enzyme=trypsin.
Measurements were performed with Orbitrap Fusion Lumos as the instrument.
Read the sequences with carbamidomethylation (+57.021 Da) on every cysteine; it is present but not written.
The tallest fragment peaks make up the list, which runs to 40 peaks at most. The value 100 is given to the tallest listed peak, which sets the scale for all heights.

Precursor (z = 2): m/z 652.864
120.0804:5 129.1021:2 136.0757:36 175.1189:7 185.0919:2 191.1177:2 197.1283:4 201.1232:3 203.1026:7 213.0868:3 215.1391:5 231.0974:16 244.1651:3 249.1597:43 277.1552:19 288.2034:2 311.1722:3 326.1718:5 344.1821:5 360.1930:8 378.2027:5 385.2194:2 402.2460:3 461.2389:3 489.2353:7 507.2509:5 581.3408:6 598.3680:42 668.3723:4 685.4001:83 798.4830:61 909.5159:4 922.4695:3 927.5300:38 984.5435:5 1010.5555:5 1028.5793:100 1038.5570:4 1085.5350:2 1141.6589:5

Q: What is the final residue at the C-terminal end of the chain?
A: That is arginine (R).

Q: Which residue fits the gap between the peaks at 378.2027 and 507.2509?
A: With a residue mass of 129.0426, glutamate (E) matches the gap of 129.0482.

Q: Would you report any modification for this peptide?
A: No, nothing to report.

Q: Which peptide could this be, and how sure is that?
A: YLTEISPVNLR, 99%

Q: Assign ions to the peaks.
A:
175.1189  y_1 +R
288.2034  y_2 +L
402.2460  y_3 +N
598.3680  y_5 +PV
685.4001  y_6 +S
798.4830  y_7 +I
927.5300  y_8 +E
1028.5793  y_9 +T
1141.6589  y_10 +L
277.1552  b_2 +YL
378.2027  b_3 +T
507.2509  b_4 +E
385.2194  y_3-NH3
581.3408  y_5-NH3
668.3723  y_6-NH3
909.5159  y_8-H2O
1010.5555  y_9-H2O
360.1930  b_3-H2O
489.2353  b_4-H2O
249.1597  a_2
185.0919  SP internal
197.1283  PV internal
201.1232  IS internal
203.1026  TE-CO internal
213.0868  TE-H2O internal
215.1391  LT internal
231.0974  TE internal
311.1722  PVN internal
326.1718  LTE-H2O internal
344.1821  LTE internal
136.0757  immonium Y

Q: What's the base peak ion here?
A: m/z 1028.5793 is labelled y_9, which refers to the last 9 residues (TEISPVNLR), charge 1+.

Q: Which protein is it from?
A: Major facilitator superfamily (MFS) profile domain-containing protein (g.12404, A0A1B6F454, Cuerna arida), residues 153 to 163 (other genes whose proteins hold it: 1).

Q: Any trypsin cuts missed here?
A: None were missed.